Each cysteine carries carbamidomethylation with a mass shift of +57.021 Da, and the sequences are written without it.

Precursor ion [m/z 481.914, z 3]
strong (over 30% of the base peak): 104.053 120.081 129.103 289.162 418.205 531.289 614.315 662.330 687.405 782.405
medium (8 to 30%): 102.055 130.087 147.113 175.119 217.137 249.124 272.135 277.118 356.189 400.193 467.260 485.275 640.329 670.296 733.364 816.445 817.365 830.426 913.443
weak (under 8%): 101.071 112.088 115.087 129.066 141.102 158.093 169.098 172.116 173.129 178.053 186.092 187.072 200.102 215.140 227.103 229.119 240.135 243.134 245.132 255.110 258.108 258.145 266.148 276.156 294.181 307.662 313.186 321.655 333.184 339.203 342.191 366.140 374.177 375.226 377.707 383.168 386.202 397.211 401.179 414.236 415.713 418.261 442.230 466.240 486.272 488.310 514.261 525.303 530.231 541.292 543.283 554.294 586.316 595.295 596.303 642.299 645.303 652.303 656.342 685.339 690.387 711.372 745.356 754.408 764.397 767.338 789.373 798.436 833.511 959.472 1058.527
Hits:
  AGEKVEPAMIENR, probability 99%
Modified residues: none; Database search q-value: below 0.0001; Species: Staphylococcus aureus; Stretches of unproven order: A1-G2
Fragment ions:
* 531.289 = y4
* 662.330 = y5
* 418.205 = y3
* 614.315 = b6
* 782.405 = b8
* 289.162 = y2
* 104.053 = immonium M
* 733.364 = y6
* 913.443 = b9
* 217.137 = int. MI-CO
* 175.119 = y1
* 356.189 = b7++
* 485.275 = b5
* 272.135 = y2-NH3
* 467.260 = b5-H2O
* 102.055 = immonium E
* 400.193 = y3-H2O
* 830.426 = y7
* 307.662 = b6++
* 266.148 = y4++
* 141.102 = int. PA-CO
* 129.066 = b2
* 386.202 = b4
* 401.179 = y3-NH3
* 415.713 = y7++
* 258.145 = int. EK
* 764.397 = b8-H2O
* 169.098 = int. PA
* 596.303 = b6-H2O
* 514.261 = y4-NH3
* 245.132 = int. MI
* 243.134 = int. IE
* 586.316 = a6
* 754.408 = a8
* 959.472 = y8
* 240.135 = int. EK-H2O
* 112.088 = immonium R-NH3
* 101.071 = a2
* 158.093 = y1-NH3
* 711.372 = b7
* 374.177 = int. MIE
* 215.140 = int. IE-CO
* 227.103 = int. EP
* 258.108 = b3
* 414.236 = int. GEKV
* 229.119 = int. VE
* 645.303 = y5-NH3
* 397.211 = int. VEPA
* 187.072 = int. GE
* 1058.527 = y9

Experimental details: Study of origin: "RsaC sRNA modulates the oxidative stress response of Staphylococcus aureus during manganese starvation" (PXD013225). Sample species: Staphylococcus aureus. Conditions of this sample: material: cytoplasmic proteins; method: label-free nanoLC-MS/MS. Digestion: trypsin.